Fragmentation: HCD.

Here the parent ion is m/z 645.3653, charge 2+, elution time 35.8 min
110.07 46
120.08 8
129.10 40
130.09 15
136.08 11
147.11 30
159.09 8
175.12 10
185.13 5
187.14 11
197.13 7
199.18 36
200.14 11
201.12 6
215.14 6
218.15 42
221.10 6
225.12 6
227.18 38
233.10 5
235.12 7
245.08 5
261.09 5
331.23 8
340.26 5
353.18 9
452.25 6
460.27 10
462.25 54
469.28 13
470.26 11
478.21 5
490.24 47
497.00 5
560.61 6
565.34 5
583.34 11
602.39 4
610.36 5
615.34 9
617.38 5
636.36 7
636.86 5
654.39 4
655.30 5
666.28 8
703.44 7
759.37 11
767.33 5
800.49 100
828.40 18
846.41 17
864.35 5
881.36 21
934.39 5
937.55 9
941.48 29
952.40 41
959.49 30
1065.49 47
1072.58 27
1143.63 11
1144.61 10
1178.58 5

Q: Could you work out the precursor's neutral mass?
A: 1288.716 Da, i.e. (m/z − 1.00728) × 2.

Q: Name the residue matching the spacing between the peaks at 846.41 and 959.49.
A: Taking the difference yields 113.08, in agreement with leucine or isoleucine (L/I), residue mass 113.08.

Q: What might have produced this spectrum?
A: [Gln->pyro-Glu]-QIQHPTASLIAK
Match probability: 99%
Lower-ranked matches: none in contention

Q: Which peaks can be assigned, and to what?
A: 800.49 y8 | 462.25 a4 | 490.24 b4 | 110.07 H immonium | 218.15 y2 | 129.10 y1-H2O | 227.18 int(LI) | 199.18 int(LI-CO) | 959.49 b9 | 147.11 y1 | 941.48 b9-H2O | 1072.58 b10 | 828.40 b8-H2O | 846.41 b8 | 130.09 y1-NH3 | 469.28 y9²⁺ | 200.14 y2-H2O | 583.34 int(PTASLI) | 1143.63 b11 | 759.37 b7 | 470.26 int(PTASL) | 460.27 y9-H2O²⁺ | 353.18 b3 | 937.55 y9 | 331.23 y3 | 636.36 prec-H2O²⁺ | 235.12 int(HP) | 197.13 a2 | 703.44 y7 | 201.12 y2-NH3 | 225.12 b2 | 636.86 prec-NH3²⁺ | 185.13 int(IA) | 602.39 y6

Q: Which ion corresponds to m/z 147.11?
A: m/z 147.11 is assigned as y1, that is, the last residue (K), charge 1+.